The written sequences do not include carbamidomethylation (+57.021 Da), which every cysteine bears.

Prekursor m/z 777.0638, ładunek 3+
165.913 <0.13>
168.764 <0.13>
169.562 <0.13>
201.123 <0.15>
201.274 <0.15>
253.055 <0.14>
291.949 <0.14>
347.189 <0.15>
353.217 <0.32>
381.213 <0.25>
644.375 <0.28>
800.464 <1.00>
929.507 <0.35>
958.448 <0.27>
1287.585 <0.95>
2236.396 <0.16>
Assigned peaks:
m/z 644.38: y6
m/z 800.46: y8
m/z 929.51: y9
m/z 381.21: b4
m/z 958.45: b8
m/z 1287.59: b11
m/z 201.12: y2-NH3
m/z 353.22: a4
Call: [Gln->pyro-Glu]-QLGVYYHNITDIEGVNQLAAK [fairly confident]
Molecular formula: C105H161N27O33 | Calculated mass: 2328.1750 Da | Mass error: -2.3 ppm | Bond coverage: 6 of 20 | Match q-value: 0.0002 | Residues the ladder does not order: Q1-V4, Y5-N8, I9-D11, G14-V15, N16-K21

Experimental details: Source organism: Verticillium dahliae JR2. Protease for the digest: trypsin. Analysis was carried out on Q Exactive HF. Where isotope peaks gave a fragment's charge, it was converted to its singly charged m/z.